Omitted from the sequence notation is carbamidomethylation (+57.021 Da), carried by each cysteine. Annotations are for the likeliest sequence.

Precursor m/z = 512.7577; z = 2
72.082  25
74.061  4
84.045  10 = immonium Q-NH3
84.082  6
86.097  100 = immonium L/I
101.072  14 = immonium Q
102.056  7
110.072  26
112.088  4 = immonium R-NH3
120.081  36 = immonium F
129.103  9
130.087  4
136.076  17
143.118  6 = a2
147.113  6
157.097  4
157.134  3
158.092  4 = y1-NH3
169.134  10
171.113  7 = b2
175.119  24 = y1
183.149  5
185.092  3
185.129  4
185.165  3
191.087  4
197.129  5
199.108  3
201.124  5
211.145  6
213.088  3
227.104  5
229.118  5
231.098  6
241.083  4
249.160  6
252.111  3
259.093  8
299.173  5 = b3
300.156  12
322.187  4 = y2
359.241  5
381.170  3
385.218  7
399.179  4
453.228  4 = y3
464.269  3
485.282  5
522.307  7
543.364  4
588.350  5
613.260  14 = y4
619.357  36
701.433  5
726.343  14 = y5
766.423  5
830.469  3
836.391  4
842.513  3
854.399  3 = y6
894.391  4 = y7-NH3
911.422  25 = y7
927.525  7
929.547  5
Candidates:
* IGQLCMFR (confidence 99%)
Modifications: only the fixed ones
Error: +1.4 ppm
Order not fixed by the main ion series: none

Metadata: The sample under study is from Streptomyces rimosus subsp. rimosus. Sample conditions: material: cells. Digest: trypsin. The data come from Q Exactive HF. Processing: isotope clusters collapsed and converted to charge 1; other peaks left as measured.